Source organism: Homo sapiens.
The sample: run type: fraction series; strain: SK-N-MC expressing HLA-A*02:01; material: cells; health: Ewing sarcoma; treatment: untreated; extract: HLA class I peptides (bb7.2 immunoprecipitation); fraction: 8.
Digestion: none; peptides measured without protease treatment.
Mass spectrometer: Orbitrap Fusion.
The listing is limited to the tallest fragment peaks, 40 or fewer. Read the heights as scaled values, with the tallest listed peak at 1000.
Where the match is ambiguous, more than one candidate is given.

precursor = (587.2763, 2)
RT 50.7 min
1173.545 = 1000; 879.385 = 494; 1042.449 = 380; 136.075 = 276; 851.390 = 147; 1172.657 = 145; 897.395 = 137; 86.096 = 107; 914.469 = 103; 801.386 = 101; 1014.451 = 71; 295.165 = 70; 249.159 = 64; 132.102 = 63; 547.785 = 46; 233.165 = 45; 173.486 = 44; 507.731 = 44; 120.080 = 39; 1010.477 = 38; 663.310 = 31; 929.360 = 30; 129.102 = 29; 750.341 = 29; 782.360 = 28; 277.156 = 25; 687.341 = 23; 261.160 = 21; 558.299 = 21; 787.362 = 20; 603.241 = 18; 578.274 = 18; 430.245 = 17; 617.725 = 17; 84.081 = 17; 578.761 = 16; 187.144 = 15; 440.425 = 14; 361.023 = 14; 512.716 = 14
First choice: YIDRDSEYL
Assignment confidence: almost certain
Competing matches: n/a
Mass error: +2.6 ppm
Share of listed intensity explained: 78%
Bond coverage: 7 of 8
Source protein: ATP-dependent DNA/RNA helicase DHX36 (DHX36, Q9H2U1)
Position in protein: 162-170
Organism: Homo sapiens
Identified fragments: immonium L/I (86.096), y1 (132.102), immonium Y (136.075), a2 (249.159), b2 (277.156), y2 (295.165), p-H2O²⁺ (578.274), p-NH3²⁺ (578.761), b5 (663.310), b6 (750.341), y6 (782.360), a7 (851.390), b7 (879.385), y7 (897.395), y8 (1010.477), a8 (1014.451), b8 (1042.449), p (1173.545)